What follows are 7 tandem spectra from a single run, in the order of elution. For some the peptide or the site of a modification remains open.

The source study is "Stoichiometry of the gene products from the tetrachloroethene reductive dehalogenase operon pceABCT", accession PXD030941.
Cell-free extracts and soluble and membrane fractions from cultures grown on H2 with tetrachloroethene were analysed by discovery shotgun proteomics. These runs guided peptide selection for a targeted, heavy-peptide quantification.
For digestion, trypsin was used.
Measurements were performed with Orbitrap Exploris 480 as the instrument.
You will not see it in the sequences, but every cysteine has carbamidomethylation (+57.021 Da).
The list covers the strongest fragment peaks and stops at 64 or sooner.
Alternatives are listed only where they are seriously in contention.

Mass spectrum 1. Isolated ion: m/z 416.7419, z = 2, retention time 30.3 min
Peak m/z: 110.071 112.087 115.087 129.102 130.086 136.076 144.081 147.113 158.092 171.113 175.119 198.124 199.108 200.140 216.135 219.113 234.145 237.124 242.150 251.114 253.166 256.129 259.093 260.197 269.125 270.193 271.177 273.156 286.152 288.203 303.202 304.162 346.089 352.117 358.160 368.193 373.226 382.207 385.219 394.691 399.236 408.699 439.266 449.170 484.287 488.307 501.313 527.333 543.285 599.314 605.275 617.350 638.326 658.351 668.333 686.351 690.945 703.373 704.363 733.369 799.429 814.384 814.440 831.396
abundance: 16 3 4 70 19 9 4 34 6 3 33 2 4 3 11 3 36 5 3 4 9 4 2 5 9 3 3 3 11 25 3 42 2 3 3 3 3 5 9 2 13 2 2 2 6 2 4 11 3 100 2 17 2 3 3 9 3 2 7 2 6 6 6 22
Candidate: SKEEVLK [likely, 80%]
Ions assigned: 147.11 is y1 | 260.20 is y2 | 488.31 is y4 | 617.35 is y5 | 373.23 is y6(2+) | 216.14 is b2 | 129.10 is y1-18 | 130.09 is y1-17 | 198.12 is b2-18 | 199.11 is b2-17

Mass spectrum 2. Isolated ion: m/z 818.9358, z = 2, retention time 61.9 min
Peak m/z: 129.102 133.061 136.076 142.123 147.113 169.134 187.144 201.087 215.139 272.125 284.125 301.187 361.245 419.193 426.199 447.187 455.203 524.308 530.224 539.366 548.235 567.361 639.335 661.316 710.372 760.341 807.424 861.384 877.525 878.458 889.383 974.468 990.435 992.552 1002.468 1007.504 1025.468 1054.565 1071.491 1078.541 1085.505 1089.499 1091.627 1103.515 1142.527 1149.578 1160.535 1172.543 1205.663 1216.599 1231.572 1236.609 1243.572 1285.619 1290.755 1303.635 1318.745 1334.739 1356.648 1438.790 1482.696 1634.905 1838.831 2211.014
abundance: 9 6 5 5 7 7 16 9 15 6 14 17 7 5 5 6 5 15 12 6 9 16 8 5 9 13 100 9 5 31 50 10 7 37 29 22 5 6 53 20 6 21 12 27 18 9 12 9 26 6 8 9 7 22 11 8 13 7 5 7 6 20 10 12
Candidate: RPISIPGGVDVNIEGN [probable, 90%]
Modified residues: none
Molecular formula: C70H117N21O24
Monoisotopic mass: 1635.8580 Da
Cleavages seen: 7 of 15
Termini: one end was not made by the enzyme
Ions assigned: 133.06 is y1 | 760.34 is y7 | 567.36 is b5 | 877.53 is b9 | 992.55 is b10 | 1091.63 is b11 | 1205.66 is b12 | 1318.75 is b13 | 539.37 is a5 | 1290.76 is a13

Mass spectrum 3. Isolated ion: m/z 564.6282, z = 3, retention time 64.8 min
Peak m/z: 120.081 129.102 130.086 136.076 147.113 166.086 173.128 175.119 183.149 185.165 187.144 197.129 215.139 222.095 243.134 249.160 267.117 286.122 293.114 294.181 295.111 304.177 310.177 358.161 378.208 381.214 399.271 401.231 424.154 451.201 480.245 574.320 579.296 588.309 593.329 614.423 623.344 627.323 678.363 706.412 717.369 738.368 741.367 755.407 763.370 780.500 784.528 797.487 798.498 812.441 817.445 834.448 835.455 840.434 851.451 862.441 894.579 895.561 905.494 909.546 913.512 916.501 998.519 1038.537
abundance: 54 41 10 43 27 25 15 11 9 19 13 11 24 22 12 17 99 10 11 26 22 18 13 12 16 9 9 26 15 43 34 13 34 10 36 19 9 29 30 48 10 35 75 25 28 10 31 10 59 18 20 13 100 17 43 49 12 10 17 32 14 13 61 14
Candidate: VTIENTENLVKPGMF [probable, 90%]
Modified residues: none
Molecular formula: C75H122N18O24S
Monoisotopic mass: 1690.8600 Da
Cleavages seen: 5 of 14
Termini: one end was not made by the enzyme
Ions assigned: 166.09 is y1 | 451.20 is y4 | 579.30 is y5 | 678.36 is y6 | 905.49 is y8 | 173.13 is a2 | 120.08 is immonium F

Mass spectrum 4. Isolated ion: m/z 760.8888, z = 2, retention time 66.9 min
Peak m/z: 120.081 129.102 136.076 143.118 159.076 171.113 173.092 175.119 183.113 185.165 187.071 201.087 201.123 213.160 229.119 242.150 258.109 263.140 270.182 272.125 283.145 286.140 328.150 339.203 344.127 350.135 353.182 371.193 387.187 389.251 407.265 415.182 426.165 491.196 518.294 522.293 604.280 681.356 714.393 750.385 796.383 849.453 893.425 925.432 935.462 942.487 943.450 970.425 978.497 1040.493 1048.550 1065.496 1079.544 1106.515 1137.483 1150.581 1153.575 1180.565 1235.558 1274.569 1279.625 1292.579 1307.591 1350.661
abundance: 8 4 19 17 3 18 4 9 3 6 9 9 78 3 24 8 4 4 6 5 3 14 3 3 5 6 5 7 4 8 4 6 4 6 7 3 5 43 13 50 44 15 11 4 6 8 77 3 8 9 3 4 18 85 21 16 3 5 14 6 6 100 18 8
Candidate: AVAEATEVPMDFLK [confident, 99%]
Modified residues: none
Molecular formula: C68H109N15O22S
Monoisotopic mass: 1519.7592 Da
Cleavages seen: 9 of 13
Termini: one end was not made by the enzyme
Ions assigned: 407.27 is y3 | 522.29 is y4 | 750.39 is y6 | 849.45 is y7 | 978.50 is y8 | 1079.54 is y9 | 1150.58 is y10 | 1279.63 is y11 | 1350.66 is y12 | 171.11 is b2 | 242.15 is b3 | 371.19 is b4 | 129.10 is y1-18 | 353.18 is b4-18 | 143.12 is a2 | 272.13 is int. AEA | 344.13 is int. PMD | 491.20 is int. PMDF | 604.28 is int. PMDFL | 120.08 is immonium F

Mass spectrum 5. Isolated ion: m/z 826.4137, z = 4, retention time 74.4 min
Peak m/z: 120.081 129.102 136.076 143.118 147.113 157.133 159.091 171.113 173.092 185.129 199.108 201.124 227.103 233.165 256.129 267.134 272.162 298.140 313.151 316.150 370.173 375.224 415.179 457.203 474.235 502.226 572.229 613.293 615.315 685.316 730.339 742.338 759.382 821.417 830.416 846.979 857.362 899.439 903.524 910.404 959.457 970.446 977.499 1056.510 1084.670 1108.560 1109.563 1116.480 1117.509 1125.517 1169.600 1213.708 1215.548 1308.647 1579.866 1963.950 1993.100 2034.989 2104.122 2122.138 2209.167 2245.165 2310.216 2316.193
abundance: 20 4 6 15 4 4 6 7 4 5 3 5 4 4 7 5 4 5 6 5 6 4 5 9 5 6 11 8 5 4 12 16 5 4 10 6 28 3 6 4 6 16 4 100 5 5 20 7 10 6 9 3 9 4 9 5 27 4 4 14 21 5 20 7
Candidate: LAN[Deamidated]DIGCELAGVLVGHDVEAVIPEAFAHGAEK [probable, 85%]
Modified residues: deamidation on N3
Molecular formula: C145H228N38O48S
Monoisotopic mass: 3301.6289 Da
Cleavages seen: 12 of 31
Ions assigned: 147.11 is y1 | 759.38 is y7 | 830.42 is y8 | 959.46 is y9 | 1056.51 is y10 | 1169.60 is y11 | 2245.17 is y22 | 2316.19 is y23 | 185.13 is b2 | 415.18 is b4 | 1963.95 is b19 | 2034.99 is b20 | 129.10 is y1-18 | 157.13 is a2 | 272.16 is a3 | 298.14 is int. PEA | 120.08 is immonium F

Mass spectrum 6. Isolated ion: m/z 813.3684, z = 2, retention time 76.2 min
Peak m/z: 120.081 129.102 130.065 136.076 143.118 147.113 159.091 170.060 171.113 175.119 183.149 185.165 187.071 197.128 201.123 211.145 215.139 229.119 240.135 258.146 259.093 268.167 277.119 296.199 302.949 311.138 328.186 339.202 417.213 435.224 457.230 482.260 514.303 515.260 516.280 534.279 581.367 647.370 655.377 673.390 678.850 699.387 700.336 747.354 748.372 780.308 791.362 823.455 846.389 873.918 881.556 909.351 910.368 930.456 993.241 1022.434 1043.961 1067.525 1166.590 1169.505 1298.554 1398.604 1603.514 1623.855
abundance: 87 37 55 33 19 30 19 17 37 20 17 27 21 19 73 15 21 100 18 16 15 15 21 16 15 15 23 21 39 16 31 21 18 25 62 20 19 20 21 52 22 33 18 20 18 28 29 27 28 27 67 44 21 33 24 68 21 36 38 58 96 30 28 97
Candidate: DIVEFLEEEMDEK [confident, 99%]
Modified residues: none
Molecular formula: C70H108N14O28S
Monoisotopic mass: 1624.7178 Da
Cleavages seen: 7 of 12
Termini: one end was not made by the enzyme
Ions assigned: 147.11 is y1 | 780.31 is y6 | 909.35 is y7 | 1022.43 is y8 | 1169.51 is y9 | 1298.55 is y10 | 229.12 is b2 | 328.19 is b3 | 457.23 is b4 | 129.10 is y1-18 | 258.15 is y2-18 | 201.12 is a2 | 120.08 is immonium F

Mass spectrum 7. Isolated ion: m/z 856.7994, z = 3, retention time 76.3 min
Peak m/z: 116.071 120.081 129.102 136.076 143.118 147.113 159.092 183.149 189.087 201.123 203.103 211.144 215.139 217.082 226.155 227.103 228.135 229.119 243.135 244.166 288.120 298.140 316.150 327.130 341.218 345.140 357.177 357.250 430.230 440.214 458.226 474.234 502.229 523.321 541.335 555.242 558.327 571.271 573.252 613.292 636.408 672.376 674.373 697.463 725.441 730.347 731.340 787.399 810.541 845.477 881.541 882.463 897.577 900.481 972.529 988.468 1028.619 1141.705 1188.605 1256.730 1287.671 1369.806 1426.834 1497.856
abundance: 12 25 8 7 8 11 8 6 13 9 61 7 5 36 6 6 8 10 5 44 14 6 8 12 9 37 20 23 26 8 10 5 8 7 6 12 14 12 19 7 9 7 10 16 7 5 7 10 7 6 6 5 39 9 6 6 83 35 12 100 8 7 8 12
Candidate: LSDVLFGIPEPIVSEANLGVIEEK [likely, 70%]
Ions assigned: 147.11 is y1 | 203.10 is y3(2+) | 674.37 is y6 | 972.53 is y9 | 1188.61 is y11 | 1287.67 is y12 | 201.12 is b2 | 316.15 is b3 | 845.48 is b8 | 129.10 is y1-18 | 298.14 is b3-18 | 120.08 is immonium F